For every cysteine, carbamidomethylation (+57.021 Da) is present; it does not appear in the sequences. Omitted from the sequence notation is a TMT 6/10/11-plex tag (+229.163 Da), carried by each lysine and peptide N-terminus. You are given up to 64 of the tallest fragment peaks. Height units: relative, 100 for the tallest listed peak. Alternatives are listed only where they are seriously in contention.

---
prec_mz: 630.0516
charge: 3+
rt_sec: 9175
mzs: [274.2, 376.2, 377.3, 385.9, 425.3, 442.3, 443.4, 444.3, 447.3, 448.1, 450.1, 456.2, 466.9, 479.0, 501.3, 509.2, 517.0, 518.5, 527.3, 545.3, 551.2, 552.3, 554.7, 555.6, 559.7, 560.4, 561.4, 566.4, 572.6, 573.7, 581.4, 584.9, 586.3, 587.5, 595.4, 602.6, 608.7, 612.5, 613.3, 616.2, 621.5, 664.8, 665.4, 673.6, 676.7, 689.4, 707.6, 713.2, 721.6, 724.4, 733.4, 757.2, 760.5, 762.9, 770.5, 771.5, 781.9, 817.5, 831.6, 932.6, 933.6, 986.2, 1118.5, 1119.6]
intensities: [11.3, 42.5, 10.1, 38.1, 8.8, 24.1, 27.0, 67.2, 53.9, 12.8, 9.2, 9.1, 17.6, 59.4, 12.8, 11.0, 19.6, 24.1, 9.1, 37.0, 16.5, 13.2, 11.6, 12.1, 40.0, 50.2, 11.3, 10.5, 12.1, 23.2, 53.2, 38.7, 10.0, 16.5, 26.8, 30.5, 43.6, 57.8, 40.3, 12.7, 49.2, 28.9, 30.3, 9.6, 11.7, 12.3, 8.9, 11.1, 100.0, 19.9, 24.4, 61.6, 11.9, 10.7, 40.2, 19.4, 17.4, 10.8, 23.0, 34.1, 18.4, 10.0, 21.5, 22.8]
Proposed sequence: ILTDIM[+15.9949]WPIIAK
Probability: 0.99
PTMs: oxidation on M6 | Molecular formula: C84[13C]8H152N16[15N]2O21S | Error: +1.1 ppm | Intensity explained: 43% | Bond coverage: 6 of 11 | Protein's organism: Homo sapiens | Measured neutral mass: 1887.133 Da
Annotation: 721.6 b(10)++, 757.2 b(11)++, 479.0 y(6)++, 447.3 y(2), 560.4 y(3), 608.7 y(8)++ or b(8)++, 376.2 y(1), 770.5 y(5), 559.7 b(7)++, 385.9 y(5)++, 932.6 b(6), 664.8 b(9)++, 1118.5 b(7), 771.5 y(5) isotope, 933.6 b(6) isotope, 466.9 b(6)++, 448.1 y(2) isotope, 561.4 y(3) isotope, 377.3 y(1) isotope, 673.6 y(4)

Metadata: Source species: Homo sapiens. Conditions of this sample: fraction: 18. The peptides result from digestion with trypsin. Fragment spectra were generated by CID and measured on Orbitrap Fusion Lumos. Expect fragment mass errors of up to 0.5 m/z.